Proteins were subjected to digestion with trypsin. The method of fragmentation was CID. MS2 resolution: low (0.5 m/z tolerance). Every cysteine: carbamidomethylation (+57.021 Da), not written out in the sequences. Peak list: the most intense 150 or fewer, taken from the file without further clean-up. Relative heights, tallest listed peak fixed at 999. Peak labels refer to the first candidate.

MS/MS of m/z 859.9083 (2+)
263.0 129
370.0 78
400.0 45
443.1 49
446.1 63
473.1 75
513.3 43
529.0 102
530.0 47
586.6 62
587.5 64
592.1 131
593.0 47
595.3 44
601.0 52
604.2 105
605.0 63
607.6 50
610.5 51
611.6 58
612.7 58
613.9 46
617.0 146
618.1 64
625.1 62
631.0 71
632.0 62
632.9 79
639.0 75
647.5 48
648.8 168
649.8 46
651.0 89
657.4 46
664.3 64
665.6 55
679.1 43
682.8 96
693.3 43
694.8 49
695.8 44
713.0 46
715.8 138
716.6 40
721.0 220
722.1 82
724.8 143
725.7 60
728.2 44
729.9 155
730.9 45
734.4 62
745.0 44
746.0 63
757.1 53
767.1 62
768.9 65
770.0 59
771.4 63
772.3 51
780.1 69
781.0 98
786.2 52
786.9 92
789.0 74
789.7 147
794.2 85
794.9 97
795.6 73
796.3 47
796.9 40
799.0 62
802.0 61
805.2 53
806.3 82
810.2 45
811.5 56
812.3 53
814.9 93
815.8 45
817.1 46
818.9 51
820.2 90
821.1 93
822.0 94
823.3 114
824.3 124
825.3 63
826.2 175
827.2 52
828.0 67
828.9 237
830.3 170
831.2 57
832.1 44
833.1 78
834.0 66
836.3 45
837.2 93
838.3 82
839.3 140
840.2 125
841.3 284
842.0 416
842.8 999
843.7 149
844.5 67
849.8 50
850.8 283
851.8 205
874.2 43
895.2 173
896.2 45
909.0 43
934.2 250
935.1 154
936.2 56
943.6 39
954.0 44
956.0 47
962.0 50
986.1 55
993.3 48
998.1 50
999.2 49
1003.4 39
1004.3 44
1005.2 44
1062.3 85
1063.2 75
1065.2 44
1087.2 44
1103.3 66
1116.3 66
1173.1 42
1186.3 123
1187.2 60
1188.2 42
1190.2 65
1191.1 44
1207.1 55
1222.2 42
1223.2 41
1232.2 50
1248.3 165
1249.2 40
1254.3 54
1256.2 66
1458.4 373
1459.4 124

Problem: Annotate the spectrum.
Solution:
* 592.1 = y(5)
* 721.0 = y(6) +E
* 820.2 = y(7) +V
* 934.2 = y(8) +N
* 1062.3 = y(9) +K
* 724.8 = y(12)^2 +EEQ
* 400.0 = b(3) +(ac)-VEE
* 529.0 = b(4) +E
* 639.0 = b(5)-H2O
* 767.1 = b(6)-H2O
* 757.1 = a(6)
* 850.8 = precursor-H2O^2
* 530.0 = b(4) M+1
* 593.0 = y(5) M+1
* 722.1 = y(6) M+1
* 935.1 = y(8) M+1

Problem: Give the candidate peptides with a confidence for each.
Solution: (ac)-VEEEQKNVEEQTSK [high, 99%]